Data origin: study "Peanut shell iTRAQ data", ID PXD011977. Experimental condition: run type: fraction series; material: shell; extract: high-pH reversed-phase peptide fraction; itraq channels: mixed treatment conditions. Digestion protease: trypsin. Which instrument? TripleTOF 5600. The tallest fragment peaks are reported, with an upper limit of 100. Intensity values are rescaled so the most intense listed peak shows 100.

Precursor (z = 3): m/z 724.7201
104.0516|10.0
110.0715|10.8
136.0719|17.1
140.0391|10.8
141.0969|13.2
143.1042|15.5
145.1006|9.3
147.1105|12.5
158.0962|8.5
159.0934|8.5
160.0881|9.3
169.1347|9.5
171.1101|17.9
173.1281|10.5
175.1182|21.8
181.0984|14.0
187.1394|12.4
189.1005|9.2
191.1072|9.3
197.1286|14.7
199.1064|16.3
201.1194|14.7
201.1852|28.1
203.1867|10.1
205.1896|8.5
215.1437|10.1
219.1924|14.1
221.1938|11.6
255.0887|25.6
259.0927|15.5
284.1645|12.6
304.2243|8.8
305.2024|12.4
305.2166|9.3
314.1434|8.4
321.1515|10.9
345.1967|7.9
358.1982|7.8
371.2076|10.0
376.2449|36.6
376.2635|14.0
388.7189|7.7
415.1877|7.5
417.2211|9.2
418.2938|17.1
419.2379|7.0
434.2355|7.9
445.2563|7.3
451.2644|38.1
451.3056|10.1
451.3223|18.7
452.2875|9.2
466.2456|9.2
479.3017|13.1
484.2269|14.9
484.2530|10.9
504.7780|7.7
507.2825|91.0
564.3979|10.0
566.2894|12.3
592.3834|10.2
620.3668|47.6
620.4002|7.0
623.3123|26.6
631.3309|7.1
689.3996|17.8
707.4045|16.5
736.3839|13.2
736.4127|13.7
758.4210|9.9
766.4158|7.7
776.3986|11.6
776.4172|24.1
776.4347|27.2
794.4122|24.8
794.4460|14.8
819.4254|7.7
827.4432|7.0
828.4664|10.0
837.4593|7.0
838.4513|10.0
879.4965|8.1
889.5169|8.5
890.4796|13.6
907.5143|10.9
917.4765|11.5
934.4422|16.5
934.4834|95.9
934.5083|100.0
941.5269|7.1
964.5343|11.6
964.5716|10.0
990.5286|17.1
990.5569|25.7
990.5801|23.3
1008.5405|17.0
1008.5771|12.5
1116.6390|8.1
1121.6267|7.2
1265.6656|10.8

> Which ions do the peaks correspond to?
175.1182 = y1 | 451.2644 = y3 | 566.2894 = y4 | 623.3123 = y5 | 736.4127 = y6 | 837.4593 = y7 | 934.5083 = y8 | 1265.6656 = y11 | 376.2449 = b1 | 507.2825 = b2 | 620.3668 = b3 | 707.4045 = b4 | 794.4460 = b5 | 907.5143 = b6 | 1008.5771 = b7 | 321.1515 = y2-NH3 | 434.2355 = y3-NH3 | 819.4254 = y7-H2O | 917.4765 = y8-NH3 | 689.3996 = b4-H2O | 776.4347 = b5-H2O | 889.5169 = b6-H2O | 990.5569 = b7-H2O | 479.3017 = a2 | 592.3834 = a3 | 104.0516 = M immonium

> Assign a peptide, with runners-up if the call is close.
[iTRAQ8plex]-AMISSLTMVPTIGDIYR (high, 99%)

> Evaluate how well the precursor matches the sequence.
Compared with the calculated m/z (724.7285), the error amounts to -11.6 ppm.

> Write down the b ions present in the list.
b1, b2, b3, b4, b5, b6 and b7.

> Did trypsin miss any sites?
Missed cleavages: none.

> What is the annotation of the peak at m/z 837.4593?
m/z 837.4593 is due to y7, that is, the last 7 residues (TIGDIYR), charge 1+.